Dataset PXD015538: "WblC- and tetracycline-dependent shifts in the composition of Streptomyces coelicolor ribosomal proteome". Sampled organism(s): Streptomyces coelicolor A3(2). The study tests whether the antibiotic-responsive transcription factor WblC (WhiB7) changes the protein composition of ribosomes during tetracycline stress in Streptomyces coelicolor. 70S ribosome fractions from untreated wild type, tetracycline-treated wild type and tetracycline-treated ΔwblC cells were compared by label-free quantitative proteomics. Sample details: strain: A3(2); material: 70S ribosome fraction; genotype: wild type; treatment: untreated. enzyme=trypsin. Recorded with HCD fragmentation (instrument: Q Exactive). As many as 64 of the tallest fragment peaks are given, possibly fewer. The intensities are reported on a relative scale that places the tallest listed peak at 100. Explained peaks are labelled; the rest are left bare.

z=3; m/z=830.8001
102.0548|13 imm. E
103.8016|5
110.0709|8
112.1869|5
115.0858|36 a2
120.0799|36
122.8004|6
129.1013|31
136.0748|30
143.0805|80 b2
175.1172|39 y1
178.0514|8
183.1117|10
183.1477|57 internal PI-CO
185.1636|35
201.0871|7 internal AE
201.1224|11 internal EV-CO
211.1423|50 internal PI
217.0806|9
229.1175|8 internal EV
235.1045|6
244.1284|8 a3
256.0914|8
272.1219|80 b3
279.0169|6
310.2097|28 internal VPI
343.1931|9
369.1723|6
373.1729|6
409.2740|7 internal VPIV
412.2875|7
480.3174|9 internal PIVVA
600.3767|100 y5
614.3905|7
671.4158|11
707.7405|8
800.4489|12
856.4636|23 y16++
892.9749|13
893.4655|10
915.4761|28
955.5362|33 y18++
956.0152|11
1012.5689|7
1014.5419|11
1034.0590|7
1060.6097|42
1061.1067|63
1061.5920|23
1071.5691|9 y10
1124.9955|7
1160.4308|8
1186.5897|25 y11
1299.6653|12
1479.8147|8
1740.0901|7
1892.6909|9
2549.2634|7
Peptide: AAEVPIVVAVNKIDVEGADPTKVR
Estimated confidence: highly likely, 90%
Other candidates: n/a
PTMs: none
Chemical formula: C110H188N30O35
Precursor error: -2.8 ppm
Intensity explained: 54%
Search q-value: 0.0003
From protein: Translation initiation factor IF-2 (infB, Q8CJQ8)
Organism: Streptomyces coelicolor
Observed mass: 2489.378 Da
Residues the ladder does not order: V4-I6, A9-I13, V15-D19, P20-V23